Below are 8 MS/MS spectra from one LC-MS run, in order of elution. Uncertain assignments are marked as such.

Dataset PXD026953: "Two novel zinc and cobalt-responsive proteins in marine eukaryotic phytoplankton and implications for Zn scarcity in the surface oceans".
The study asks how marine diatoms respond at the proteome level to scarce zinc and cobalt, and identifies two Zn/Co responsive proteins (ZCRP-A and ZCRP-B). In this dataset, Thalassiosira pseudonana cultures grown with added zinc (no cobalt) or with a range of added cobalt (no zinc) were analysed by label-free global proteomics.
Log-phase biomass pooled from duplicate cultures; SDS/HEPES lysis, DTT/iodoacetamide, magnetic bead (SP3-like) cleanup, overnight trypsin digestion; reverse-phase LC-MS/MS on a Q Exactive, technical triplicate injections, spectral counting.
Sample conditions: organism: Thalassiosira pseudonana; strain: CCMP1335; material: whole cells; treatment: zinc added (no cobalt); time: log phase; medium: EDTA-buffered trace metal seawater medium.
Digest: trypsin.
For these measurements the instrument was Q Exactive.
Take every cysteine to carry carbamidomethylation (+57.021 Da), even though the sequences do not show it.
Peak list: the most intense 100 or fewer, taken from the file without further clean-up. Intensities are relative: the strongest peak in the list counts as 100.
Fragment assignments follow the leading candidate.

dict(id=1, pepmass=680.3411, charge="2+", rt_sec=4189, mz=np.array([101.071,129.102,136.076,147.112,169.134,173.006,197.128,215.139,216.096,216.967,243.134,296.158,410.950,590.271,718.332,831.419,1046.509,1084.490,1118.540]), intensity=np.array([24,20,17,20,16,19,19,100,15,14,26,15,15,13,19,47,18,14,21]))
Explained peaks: y1 +K (147.112), y5 (590.271), y6 +Q (718.332), y7 +I (831.419), y9 +SQ (1046.509), b2 +EL (243.134), y1-H2O (129.102), b3-H2O (296.158), a2 (215.139), int. SQ (216.096), imm. Q (101.071)
Best hit: ELASQIQDEAQK (very strong)
Protein: RNA helicase (THAPSDRAFT_649, B8C8H3); Residues: 64-75; Residues whose order the peaks leave open: E1-L2, S4-Q5, D8-Q11

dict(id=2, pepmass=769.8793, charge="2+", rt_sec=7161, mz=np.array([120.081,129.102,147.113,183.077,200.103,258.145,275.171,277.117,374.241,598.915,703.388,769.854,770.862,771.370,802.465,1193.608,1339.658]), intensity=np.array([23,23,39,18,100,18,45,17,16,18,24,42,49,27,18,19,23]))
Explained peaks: y1 +K (147.113), y2 +Q (275.171), y3 +V (374.241), y7 (802.465), y11 (1339.658), b2 +AQ (200.103), y1-H2O (129.102), y2-NH3 (258.145), b2-NH3 (183.077), int. FE (277.117), imm. F (120.081)
Best hit: AQFENM(+15.99)VSELVQK (very strong)
Protein: Chaperone, heat shock protein 70 (dnaK, B5YMV8); Residues: 336-348; Residues whose order the peaks leave open: A1-Q2, F3-M6, V7-L10

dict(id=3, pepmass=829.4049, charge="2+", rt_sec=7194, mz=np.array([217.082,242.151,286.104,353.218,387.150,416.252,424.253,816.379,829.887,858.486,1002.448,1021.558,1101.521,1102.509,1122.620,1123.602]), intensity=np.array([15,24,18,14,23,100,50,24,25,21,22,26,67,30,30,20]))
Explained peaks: y4 (416.252), y8 (858.486), y9 +Y (1021.558), b2 +DT (217.082), b3-H2O (286.104), b4-H2O (387.150)
Best hit: DTSTMTYIITDPATK (strong)
Protein: Metallo-beta-lactamase domain-containing protein (THAPSDRAFT_30659, B8CFH4); Residues: 12-26; Residues whose order the peaks leave open: D1-T2, S3-T6, I8-D11, P12-K15

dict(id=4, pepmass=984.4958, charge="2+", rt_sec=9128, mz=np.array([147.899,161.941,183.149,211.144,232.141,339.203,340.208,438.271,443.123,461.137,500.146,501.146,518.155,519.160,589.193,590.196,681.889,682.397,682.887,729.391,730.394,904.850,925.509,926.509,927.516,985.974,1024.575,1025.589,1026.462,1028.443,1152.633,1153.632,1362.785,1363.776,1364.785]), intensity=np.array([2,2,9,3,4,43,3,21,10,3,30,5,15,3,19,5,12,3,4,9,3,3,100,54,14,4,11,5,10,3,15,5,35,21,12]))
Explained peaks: y2 +GR (232.141), y7 (729.391), y9 +PV (925.509), y10 +V (1024.575), y11 +Q (1152.633), y13 +PI (1362.785), y13^2 (681.889), b10-NH3 (1026.462), int. PI-CO (183.149), int. PI (211.144), int. PIQ (339.203), int. PIQV (438.271), int. PIQ iso1 (340.208), y13^2 iso1 (682.397), y7 iso1 (730.394), y9 iso1 (926.509), y9 iso2 (927.516), y11 iso1 (1153.632), y13 iso1 (1363.776), y13 iso2 (1364.785)
Best hit: CTDTGAPIQVPVGPETLGR (strong)
Protein: ATP synthase subunit beta (THAPS_41256, B5YP88); Residues: 91-109; Residues whose order the peaks leave open: C1-A6, P7-I8, P11-V12, G13-L17, G18-R19

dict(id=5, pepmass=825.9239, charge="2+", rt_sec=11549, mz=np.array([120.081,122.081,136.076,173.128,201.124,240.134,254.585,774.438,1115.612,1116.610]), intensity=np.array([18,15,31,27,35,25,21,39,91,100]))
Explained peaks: y7 (774.438), y10 +PML (1115.612), b2 +VT (201.124), b3-H2O (240.134), a2 (173.128), imm. Y (136.076), y10 iso1 (1116.610)
Best hit: VTGYDPMLSIENALK (weak)

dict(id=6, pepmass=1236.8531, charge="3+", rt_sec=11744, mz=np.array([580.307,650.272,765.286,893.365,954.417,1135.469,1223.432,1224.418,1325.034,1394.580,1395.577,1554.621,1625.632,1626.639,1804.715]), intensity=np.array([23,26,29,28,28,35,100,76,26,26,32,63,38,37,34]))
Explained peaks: y4 (650.272), y5 +D (765.286), y6 +Q (893.365), y8 +EI (1135.469), y10 +MQ (1394.580), y11 +C (1554.621), y12 +A (1625.632), b10 (1223.432), int. PPSLAN (580.307), y10 iso1 (1395.577), y12 iso1 (1626.639)
Best hit: GQEMCDHYMAPPSLANPALACMQEIQDECWR (strong)
Protein: GS catalytic domain-containing protein (GLNN, B8CGK1); Residues: 163-193; Residues whose order the peaks leave open: G1-A10, P11-L19, M22-Q23, E24-I25, E28-R31

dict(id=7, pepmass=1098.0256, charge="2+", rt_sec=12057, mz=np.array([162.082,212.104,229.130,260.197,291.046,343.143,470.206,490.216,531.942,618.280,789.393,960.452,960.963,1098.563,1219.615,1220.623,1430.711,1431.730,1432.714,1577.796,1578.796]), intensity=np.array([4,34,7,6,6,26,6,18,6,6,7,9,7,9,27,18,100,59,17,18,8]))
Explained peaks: y2 +IK (260.197), y10 (1219.615), y12 +PN (1430.711), y13 +F (1577.796), y13^2 (789.393), y16^2 +PNM (960.452), b6 (618.280), b5-NH3 (470.206), int. PN (212.104), int. PNM (343.143), y10 iso1 (1220.623), y13 iso1 (1578.796)
Best hit: GAFPNMFPNPQFLEESEIK (strong)
Protein: Fucoxanthin chlorophyll a/c light-harvesting protein (Lhcr10, B8C2Y4); Residues: 68-86; Residues whose order the peaks leave open: G1-F3, P4-M6, P8-N9, P10-E17, I18-K19

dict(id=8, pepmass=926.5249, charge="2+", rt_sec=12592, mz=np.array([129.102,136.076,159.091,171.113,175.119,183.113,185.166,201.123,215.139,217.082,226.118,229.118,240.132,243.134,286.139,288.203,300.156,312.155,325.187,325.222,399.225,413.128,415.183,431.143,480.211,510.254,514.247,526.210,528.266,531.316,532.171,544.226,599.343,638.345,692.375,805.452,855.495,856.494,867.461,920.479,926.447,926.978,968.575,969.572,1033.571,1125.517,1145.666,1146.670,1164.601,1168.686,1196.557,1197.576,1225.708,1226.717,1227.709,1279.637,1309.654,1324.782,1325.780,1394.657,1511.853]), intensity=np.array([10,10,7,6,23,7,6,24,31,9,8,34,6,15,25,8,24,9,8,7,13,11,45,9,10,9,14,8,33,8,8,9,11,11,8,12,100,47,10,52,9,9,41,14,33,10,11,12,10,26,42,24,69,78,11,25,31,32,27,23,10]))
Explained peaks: y5 (531.316), y8 +PQV (855.495), y9 +L (968.575), y11 +SL (1168.686), y12 +G (1225.708), y13 +V (1324.782), b2 +LD (229.118), b4 +LG (399.225), b5 +E (528.266), y1-H2O (129.102), b5-H2O (510.254), a2 (201.123), int. DLG (286.139), int. LGE (300.156), int. PQV (325.187), int. DLGE (415.183), y8 iso1 (856.494), y9 iso1 (969.572), y12 iso1 (1226.717), y13 iso1 (1325.780)
Best hit: LDLGEVGSLLPQVAELAK (strong)
Protein: Uncharacterized protein (THAPSDRAFT_22521, B8C1M5); Residues: 260-277; Residues whose order the peaks leave open: L1-D2, L3-G4, S8-L9, P11-V13, A14-K18